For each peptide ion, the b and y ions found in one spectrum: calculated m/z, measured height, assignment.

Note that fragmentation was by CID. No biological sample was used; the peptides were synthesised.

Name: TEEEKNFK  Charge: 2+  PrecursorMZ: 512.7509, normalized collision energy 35
231.098	290	b2
268.663	20	y4^2
294.181	80	y2
333.184	10	y5^2
360.140	80	b3
366.164	20	b6^2
397.706	140	y6^2
408.224	150	y3
462.227	220	y7^2
489.183	140	b4
536.319	190	y4
617.278	40	b5
665.362	330	y5
731.321	70	b6
794.404	999	y6
878.389	120	b7
923.447	30	y7

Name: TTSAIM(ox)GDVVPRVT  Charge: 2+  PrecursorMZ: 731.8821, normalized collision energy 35
361.172	20	b4
375.235	10	y3
472.288	799	y4
474.256	50	b5
495.258	30	y9^2
551.800	40	y10^2
571.356	160	y5
587.318	10	y11^2
621.291	50	b6
622.819	180	b12^2
630.834	70	y12^2
670.425	110	y6
672.353	999	b13^2
678.313	50	b7
681.358	100	y13^2
785.452	30	y7
793.340	30	b8
842.473	140	y8
892.408	80	b9
989.508	230	y9
991.477	300	b10
1088.529	10	b11
1102.593	90	y10
1173.630	10	y11
1260.662	20	y12
1343.699	10	b13

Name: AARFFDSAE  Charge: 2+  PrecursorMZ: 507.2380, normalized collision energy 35
148.060	90	y1
219.098	90	y2
297.163	10	b5^2
299.183	60	b3
306.130	50	y3
398.193	60	b7^2
421.157	110	y4
433.711	360	b8^2
436.201	30	y7^2
446.251	60	b4
471.719	40	y8^2
568.225	50	y5
593.319	200	b5
708.346	200	b6
715.293	70	y6
795.378	250	b7
866.416	999	b8
871.394	30	y7

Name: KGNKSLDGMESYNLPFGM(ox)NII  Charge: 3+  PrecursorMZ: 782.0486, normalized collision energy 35
530.758	95	b10^2
563.286	95	y5
574.274	48	b11^2
655.806	48	b12^2
712.827	238	b13^2
769.369	857	b14^2
807.407	381	y7
891.430	285	b16^2
920.491	95	y8
993.458	285	b18^2
1034.534	48	y9
1050.480	999	b19^2
1107.022	761	b20^2
1108.522	381	y20^2

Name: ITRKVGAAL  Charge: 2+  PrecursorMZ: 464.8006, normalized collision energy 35
132.102	20	y1
203.139	130	y2
215.139	40	b2
299.705	20	b5^2
328.216	30	b6^2
331.198	10	y4
357.735	30	y7^2
363.735	190	b7^2
371.240	50	b3
399.253	749	b8^2
408.259	999	y8^2
430.266	20	y5
499.335	90	b4
558.361	40	y6
598.404	210	b5
655.425	80	b6
714.462	40	y7
726.462	220	b7
797.499	100	b8
815.510	60	y8

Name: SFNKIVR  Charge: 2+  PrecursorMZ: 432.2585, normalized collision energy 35
175.119	190	y1
235.108	240	b2
258.187	20	y4^2
274.187	300	y2
315.208	649	y5^2
349.151	50	b3
387.271	759	y3
388.742	310	y6^2
477.246	50	b4
515.366	490	y4
590.330	120	b5
629.409	999	y5
689.398	150	b6

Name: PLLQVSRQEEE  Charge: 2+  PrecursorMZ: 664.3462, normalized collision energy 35
211.144	100	b2
277.103	30	y2
324.228	100	b3
406.146	20	y3
452.287	150	b4
461.777	50	b8^2
526.298	180	b9^2
534.204	110	y4
551.355	200	b5
559.278	50	y9^2
590.820	999	b10^2
615.820	10	y10^2
638.387	60	b6
690.305	120	y5
777.337	460	y6
794.488	170	b7
876.406	320	y7
922.547	120	b8
1004.464	260	y8
1051.589	250	b9
1117.548	330	y9
1180.632	50	b10
1230.632	30	y10

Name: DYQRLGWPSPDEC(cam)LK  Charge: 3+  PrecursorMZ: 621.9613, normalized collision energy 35
260.197	20	y2
279.098	40	b2
332.652	10	y5^2
338.674	20	b5^2
367.185	30	b6^2
381.179	100	y6^2
407.156	30	b3
420.228	20	y3
424.695	20	y7^2
460.225	569	b7^2
473.221	999	y8^2
508.751	170	b8^2
549.270	40	y4
552.267	200	b9^2
563.257	60	b4
566.261	170	y9^2
594.771	200	y10^2
600.793	80	b10^2
651.313	50	y11^2
658.307	30	b11^2
664.297	30	y5
676.341	30	b5
729.364	60	y12^2
733.363	150	b6
761.350	290	y6
793.393	230	y13^2
802.844	50	b13^2
848.382	100	y7
859.386	90	b14^2
874.925	50	y14^2
919.442	669	b7
945.435	370	y8
1103.527	20	b9

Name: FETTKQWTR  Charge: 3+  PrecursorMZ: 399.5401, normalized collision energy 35
175.119	30	y1
231.627	20	y3^2
276.167	30	y2
277.118	340	b2
295.656	20	y4^2
359.703	70	y5^2
368.187	20	b6^2
378.166	80	b3
410.227	50	y6^2
460.751	999	y7^2
461.227	549	b7^2
462.246	80	y3
479.214	10	b4
525.272	230	y8^2
590.305	30	y4
607.309	20	b5

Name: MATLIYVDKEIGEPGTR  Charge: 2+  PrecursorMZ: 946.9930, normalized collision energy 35
304.133	30	b3
417.217	60	b4
429.719	20	y8^2
430.241	739	y4
493.767	30	y9^2
530.301	110	b5
551.280	30	y10^2
559.283	130	y5
600.815	30	y11^2
616.305	410	y6
639.344	20	b11^2
667.855	20	b12^2
682.346	200	y12^2
693.364	70	b6
729.389	360	y7
732.376	10	b13^2
738.888	140	y13^2
792.432	140	b7
795.430	90	y14^2
809.413	50	b15^2
845.954	220	y15^2
858.432	420	y8
859.937	60	b16^2
881.473	70	y16^2
907.459	160	b8
986.527	549	y9
1035.554	50	b9
1101.553	629	y10
1164.597	250	b10
1200.622	500	y11
1277.681	250	b11
1334.702	60	b12
1363.685	999	y12
1463.745	360	b13
1476.769	160	y13
1690.901	20	y15
1718.867	40	b16

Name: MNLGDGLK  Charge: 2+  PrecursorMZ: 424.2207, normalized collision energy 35
147.113	30	y1
216.626	30	y4^2
246.091	549	b2
301.679	20	y6^2
317.218	120	y3
359.175	240	b3
416.196	849	b4
432.245	40	y4
489.267	619	y5
531.223	70	b5
602.351	999	y6
701.329	20	b7
716.394	579	y7

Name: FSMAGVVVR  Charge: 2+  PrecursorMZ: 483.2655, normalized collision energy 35
175.119	70	y1
235.108	250	b2
274.187	110	y2
366.148	330	b3
373.256	330	y3
409.731	30	y8^2
437.185	340	b4
472.324	130	y4
494.207	30	b5
529.346	999	y5
593.275	110	b6
600.383	629	y6
692.344	50	b7
731.423	649	y7
791.412	30	b8
818.455	110	y8

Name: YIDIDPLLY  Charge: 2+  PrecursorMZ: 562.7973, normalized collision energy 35
182.081	250	y1
277.155	10	b2
295.165	140	y2
392.182	20	b3
408.249	30	y3
505.266	310	b4
620.293	370	b5
830.429	270	b7
848.440	20	y7
943.513	999	b8

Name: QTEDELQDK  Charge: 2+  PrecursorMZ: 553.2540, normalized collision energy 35
230.114	91	b2
262.140	454	y2
359.156	45	b3
374.180	136	y6^2
390.198	545	y3
438.701	318	y7^2
474.183	136	b4
489.225	318	y8^2
503.282	999	y4
603.226	136	b5
632.325	454	y5
716.310	182	b6
747.352	681	y6
844.368	45	b7
876.395	227	y7
959.395	182	b8
977.442	136	y8